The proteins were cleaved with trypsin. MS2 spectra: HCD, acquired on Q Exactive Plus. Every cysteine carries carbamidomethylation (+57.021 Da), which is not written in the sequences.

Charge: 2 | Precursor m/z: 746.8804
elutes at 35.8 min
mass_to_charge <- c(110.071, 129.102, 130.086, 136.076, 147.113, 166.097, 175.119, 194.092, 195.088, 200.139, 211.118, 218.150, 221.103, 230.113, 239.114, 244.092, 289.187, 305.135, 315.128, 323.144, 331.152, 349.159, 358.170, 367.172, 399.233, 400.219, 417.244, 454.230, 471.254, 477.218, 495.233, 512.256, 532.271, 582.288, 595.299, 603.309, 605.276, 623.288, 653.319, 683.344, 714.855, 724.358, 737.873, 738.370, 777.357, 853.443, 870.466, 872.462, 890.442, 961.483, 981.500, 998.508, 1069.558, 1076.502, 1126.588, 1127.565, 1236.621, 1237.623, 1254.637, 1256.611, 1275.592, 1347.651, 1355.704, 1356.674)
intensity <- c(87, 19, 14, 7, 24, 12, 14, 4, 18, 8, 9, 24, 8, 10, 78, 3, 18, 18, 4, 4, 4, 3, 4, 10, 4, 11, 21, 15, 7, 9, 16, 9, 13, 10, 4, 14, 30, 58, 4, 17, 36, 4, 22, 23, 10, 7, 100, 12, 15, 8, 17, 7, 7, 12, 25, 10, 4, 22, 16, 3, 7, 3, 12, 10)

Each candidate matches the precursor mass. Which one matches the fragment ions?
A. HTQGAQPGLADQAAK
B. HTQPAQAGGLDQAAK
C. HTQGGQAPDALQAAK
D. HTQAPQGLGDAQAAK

Which one? A, HTQGAQPGLADQAAK. Matching b and y ions: 20 for A, 13 for B, 13 for C and 13 for D.

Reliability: secure
What each peak is:
  147.11 y1
  218.15 y2
  289.19 y3
  417.24 y4
  532.27 y5
  603.31 y6
  870.47 y9
  1069.56 y11
  1126.59 y12
  1254.64 y13
  1355.70 y14
  239.11 b2
  367.17 b3
  495.23 b5
  623.29 b6
  777.36 b8
  890.44 b9
  961.48 b10
  1076.50 b11
  1275.59 b13
  129.10 y1-H2O
  130.09 y1-NH3
  200.14 y2-H2O
  399.23 y4-H2O
  400.22 y4-NH3
  853.44 y9-NH3
  981.50 y10-NH3
  1236.62 y13-H2O
  1237.62 y13-NH3
  221.10 b2-H2O
  349.16 b3-H2O
  477.22 b5-H2O
  605.28 b6-H2O
  211.12 a2
  737.87 parent-H2O(2+)
  738.37 parent-NH3(2+)
  230.11 int(TQ)
  244.09 int(DQ)
  315.13 int(ADQ)
  358.17 int(TQGA)
  454.23 int(PGLAD)
  582.29 int(PGLADQ)
  110.07 immonium H